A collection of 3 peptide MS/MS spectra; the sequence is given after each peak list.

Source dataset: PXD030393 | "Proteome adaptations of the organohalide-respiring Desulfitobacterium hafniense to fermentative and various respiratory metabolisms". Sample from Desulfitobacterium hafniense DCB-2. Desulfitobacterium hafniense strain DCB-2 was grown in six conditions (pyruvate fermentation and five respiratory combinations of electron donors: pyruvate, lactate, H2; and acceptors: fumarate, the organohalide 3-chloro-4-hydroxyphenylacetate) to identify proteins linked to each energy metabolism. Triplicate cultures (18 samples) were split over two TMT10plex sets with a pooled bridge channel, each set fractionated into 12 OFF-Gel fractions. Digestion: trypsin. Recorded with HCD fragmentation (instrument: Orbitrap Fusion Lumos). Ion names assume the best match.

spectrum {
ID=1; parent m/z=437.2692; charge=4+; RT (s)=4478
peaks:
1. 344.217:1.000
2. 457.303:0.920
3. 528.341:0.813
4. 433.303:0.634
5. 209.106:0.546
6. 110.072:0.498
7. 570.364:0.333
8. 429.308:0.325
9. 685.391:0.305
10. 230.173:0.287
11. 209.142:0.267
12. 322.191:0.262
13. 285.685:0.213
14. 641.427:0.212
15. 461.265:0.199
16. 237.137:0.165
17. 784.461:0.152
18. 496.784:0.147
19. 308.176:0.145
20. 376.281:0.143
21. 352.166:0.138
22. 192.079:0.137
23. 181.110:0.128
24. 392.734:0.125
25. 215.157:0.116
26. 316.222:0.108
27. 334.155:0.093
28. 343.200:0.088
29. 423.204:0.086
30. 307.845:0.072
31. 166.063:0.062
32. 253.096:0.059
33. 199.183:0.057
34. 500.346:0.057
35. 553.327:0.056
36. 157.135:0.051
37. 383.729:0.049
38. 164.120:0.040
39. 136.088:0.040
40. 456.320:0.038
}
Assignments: [(376.281, "y1+ +K[+229.1629]"), (433.303, "y2+ +G"), (570.364, "y3+ +H"), (285.685, "y3++"), (685.391, "y4+ +D"), (343.200, "y4++"), (784.461, "y5+ +V"), (392.734, "y5++"), (461.265, "y6++ +H"), (307.845, "y6+++"), (496.784, "y7++ +A"), (553.327, "y8++ +I"), (344.217, "b1+ +[+229.1629]-N"), (457.303, "b2+ +I"), (528.341, "b3+ +A"), (641.427, "b4+ +I"), (383.729, "y5-H2O++"), (316.222, "a1+"), (429.308, "a2+"), (500.346, "a3+"), (181.110, "internal-AH-CO"), (209.106, "internal-AH"), (209.142, "internal-HV-CO"), (237.137, "internal-HV"), (253.096, "internal-DH"), (308.176, "internal-AHV"), (322.191, "internal-IAH"), (352.166, "internal-HVD"), (423.204, "internal-AHVD"), (110.072, "Imm-H"), (230.173, "tag ion")]
Likeliest peptide: [+229.1629]-NIAIIAHVDHGK[+229.1629] (prob. 99%)
Molecular formula: C73[13C]8H134N20[15N]2O20
Calculated mass: 1745.0354 Da
Mass error: +7.0 ppm
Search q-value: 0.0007
Taxon: Desulfitobacterium hafniense

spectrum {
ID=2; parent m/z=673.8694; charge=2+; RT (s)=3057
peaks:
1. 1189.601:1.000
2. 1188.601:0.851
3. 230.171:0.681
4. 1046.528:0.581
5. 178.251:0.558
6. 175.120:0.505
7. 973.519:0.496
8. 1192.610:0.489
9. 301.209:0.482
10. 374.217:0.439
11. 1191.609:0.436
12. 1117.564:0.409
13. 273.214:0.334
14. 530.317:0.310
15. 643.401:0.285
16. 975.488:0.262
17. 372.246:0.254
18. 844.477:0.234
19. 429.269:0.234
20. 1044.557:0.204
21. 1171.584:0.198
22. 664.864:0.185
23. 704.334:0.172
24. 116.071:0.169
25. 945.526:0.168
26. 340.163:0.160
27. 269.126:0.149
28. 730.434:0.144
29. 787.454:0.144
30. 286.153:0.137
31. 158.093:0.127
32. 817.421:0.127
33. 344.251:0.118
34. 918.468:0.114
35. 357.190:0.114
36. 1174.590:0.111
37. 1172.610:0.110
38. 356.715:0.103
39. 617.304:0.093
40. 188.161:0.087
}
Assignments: [(175.120, "y1+ +R"), (374.217, "y3+ +AQ"), (617.304, "y6+ +GGE"), (704.334, "y7+ +S"), (817.421, "y8+ +L"), (918.468, "y9+ +T"), (975.488, "y10+ +G"), (1046.528, "y11+ +A"), (301.209, "b1+ +[+229.1629]-A"), (372.246, "b2+ +A"), (429.269, "b3+ +G"), (530.317, "b4+ +T"), (643.401, "b5+ +L"), (730.434, "b6+ +S"), (787.454, "b7+ +G"), (844.477, "b8+ +G"), (973.519, "b9+ +E"), (1044.557, "b10+ +A"), (1172.610, "b11+ +Q"), (158.093, "y1-NH3+"), (286.153, "y2-NH3+"), (357.190, "y3-NH3+"), (273.214, "a1+"), (344.251, "a2+"), (945.526, "a9+"), (664.864, "prec-H2O++"), (230.171, "tag ion")]
Likeliest peptide: [+229.1629]-AAGTLSGGEAQR (prob. 99%)
Molecular formula: C52[13C]4H96N17[15N]O20
Calculated mass: 1345.7153 Da
Mass error: +6.7 ppm
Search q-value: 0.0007
Taxon: Desulfitobacterium hafniense

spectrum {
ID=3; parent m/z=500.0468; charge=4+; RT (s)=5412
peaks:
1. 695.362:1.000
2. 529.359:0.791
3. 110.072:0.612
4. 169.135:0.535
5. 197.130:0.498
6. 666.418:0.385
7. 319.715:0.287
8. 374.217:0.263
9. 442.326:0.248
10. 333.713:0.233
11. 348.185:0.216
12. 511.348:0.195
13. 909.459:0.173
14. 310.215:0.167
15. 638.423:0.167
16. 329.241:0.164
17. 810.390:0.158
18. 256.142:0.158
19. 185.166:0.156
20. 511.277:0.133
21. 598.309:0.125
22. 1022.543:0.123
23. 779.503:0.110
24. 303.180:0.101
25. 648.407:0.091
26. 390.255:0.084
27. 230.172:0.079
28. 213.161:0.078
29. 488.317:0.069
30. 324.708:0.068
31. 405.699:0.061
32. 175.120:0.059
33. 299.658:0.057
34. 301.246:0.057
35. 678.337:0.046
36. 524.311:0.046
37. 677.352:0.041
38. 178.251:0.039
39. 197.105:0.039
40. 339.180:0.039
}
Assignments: [(175.120, "y1+ +R"), (303.180, "y3+ +AG"), (374.217, "y4+ +A"), (511.277, "y5+ +H"), (256.142, "y5++"), (598.309, "y6+ +S"), (299.658, "y6++"), (695.362, "y7+ +P"), (348.185, "y7++"), (810.390, "y8+ +D"), (405.699, "y8++"), (909.459, "y9+ +V"), (1022.543, "y10+ +I"), (329.241, "b1+ +[+229.1629]-V"), (442.326, "b2+ +L"), (529.359, "b3+ +S"), (666.418, "b4+ +H"), (333.713, "b4++"), (779.503, "b5+ +L"), (390.255, "b5++"), (488.317, "b7++ +PV"), (677.352, "y7-H2O+"), (678.337, "y7-NH3+"), (339.180, "y7-H2O++"), (511.348, "b3-H2O+"), (648.407, "b4-H2O+"), (324.708, "b4-H2O++"), (301.246, "a1+"), (638.423, "a4+"), (169.135, "internal-PV-CO"), (185.166, "internal-VI-CO"), (197.130, "internal-PV"), (213.161, "internal-VI"), (310.215, "internal-LPV"), (524.311, "internal-PVIVD"), (110.072, "Imm-H"), (230.172, "tag ion")]
Likeliest peptide: [+229.1629]-VLSHLPVIVDPSHAAGR (prob. 99%)
Molecular formula: C87[13C]4H150N25[15N]O24
Calculated mass: 1996.1421 Da
Mass error: +8.0 ppm
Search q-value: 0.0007
Taxon: Desulfitobacterium hafniense